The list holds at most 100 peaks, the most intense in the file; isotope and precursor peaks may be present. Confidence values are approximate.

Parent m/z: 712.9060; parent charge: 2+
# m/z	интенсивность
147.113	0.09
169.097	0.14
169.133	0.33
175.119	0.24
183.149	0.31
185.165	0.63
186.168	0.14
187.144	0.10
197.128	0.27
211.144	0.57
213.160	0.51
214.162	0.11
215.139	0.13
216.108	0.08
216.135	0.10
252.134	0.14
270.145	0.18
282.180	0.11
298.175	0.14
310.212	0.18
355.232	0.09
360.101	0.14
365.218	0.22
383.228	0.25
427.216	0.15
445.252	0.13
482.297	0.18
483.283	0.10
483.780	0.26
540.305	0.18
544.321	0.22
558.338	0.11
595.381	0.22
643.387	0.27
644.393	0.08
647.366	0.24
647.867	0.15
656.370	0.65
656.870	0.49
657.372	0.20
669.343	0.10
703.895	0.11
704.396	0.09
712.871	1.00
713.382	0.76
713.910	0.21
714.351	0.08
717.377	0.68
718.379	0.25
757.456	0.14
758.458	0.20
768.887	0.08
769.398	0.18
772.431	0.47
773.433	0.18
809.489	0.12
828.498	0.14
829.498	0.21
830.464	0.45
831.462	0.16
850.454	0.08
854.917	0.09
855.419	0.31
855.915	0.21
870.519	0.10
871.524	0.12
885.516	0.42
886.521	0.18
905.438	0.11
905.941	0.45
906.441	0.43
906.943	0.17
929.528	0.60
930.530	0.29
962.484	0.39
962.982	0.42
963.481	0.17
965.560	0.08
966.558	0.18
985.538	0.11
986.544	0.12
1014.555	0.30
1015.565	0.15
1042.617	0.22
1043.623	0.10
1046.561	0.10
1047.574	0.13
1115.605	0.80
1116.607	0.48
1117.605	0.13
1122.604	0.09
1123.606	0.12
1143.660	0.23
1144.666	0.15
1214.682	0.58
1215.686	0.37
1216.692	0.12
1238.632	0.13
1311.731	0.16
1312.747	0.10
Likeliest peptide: IPVTELEVVQAAR (99%)
Mods: none | Precursor mass error: -4.2 ppm | Intensity explained: 36% | Source protein: Pitrilysin metalloproteinase 1 (PITRM1, F1MFA3) | Protein positions: 567-579 | Taxon: Bos taurus | Measured neutral mass: 1423.797 Da
Identified fragments:
175.119	y1
445.252	y4
544.321	y5
643.387	y6
772.431	y7
885.516	y8
1014.555	y9
1115.605	y10
1214.682	y11
1311.731	y12
656.370	y12²⁺
211.144	b2
310.212	b3
540.305	b5
647.366	y12-H2O²⁺
183.149	a2
298.175	internal PVT
427.216	internal PVTE
669.343	internal PVTELE
644.393	y6 M+1
647.867	y12-H2O²⁺ M+1
656.870	y12²⁺ M+1
657.372	y12²⁺ M+2
773.433	y7 M+1
886.521	y8 M+1
1015.565	y9 M+1
1116.607	y10 M+1
1117.605	y10 M+2
1215.686	y11 M+1
1216.692	y11 M+2
Probably mixed in: IPATIVLPEGTSVK (2+), giving y1 147.113, b3 282.180, b4 383.228, b6 595.381, y7 717.377, y8 830.464, y9 929.528, y10 1042.617, y11 1143.660

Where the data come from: The analysed material came from Bos taurus. Holstein bull calves were fed a high or moderate plane of nutrition for the first 12 weeks of life. Testes parenchyma proteomes were compared to see how early life nutrition affects testicular development. Experimental condition: material: testes parenchyma. The protease used was trypsin. How were the spectra acquired? On Q Exactive, using HCD.